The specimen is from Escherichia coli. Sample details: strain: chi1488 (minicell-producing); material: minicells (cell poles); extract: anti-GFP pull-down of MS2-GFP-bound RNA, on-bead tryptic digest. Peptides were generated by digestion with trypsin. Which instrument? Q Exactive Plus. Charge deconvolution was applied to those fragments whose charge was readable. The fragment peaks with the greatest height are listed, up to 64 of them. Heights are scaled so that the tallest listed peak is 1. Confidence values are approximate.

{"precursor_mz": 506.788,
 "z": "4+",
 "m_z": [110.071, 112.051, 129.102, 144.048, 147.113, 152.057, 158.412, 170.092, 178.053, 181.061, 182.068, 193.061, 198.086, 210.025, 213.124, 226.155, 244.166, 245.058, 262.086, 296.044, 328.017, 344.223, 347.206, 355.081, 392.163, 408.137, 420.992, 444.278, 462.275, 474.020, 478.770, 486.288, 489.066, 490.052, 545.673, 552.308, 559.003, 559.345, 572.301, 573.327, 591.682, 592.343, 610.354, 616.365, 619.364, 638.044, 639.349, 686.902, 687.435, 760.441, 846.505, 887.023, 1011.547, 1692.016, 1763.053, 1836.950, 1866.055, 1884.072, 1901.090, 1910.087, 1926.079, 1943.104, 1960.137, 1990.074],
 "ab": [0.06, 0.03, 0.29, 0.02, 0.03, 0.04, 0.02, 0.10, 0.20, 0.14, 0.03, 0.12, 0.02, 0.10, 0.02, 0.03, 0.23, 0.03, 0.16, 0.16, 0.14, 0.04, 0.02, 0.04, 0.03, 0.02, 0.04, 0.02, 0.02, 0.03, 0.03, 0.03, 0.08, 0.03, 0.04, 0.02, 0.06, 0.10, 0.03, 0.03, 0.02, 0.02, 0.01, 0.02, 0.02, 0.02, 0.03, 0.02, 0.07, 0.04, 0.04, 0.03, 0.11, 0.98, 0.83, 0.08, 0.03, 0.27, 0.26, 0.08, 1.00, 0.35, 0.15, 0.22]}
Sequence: NM(+15.99)AGSLVRHEIIKTTLPK
Confidence: probable
Monoisotopic mass: 2023.1248 Da
Matched intensity: 41%
Bonds covered: 8 of 17
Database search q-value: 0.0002
Observed mass: 2023.123 Da
Order taken from the database: S5-I12, T14-L16
Matched peaks:
- 1692.02: y15
- 1763.05: y16
- 129.10: y1-H2O
- 244.17: y2
- 262.09: b2
- 559.35: y5
- 1910.09: y17
- 687.44: y6
- 110.07: Imm-H
- 545.67: y14 3+
- 846.51: y15 2+
- 344.22: y6 2+
- 226.16: y2-H2O
- 147.11: y1
- 245.06: b2-NH3
- 198.09: b2-CH4SO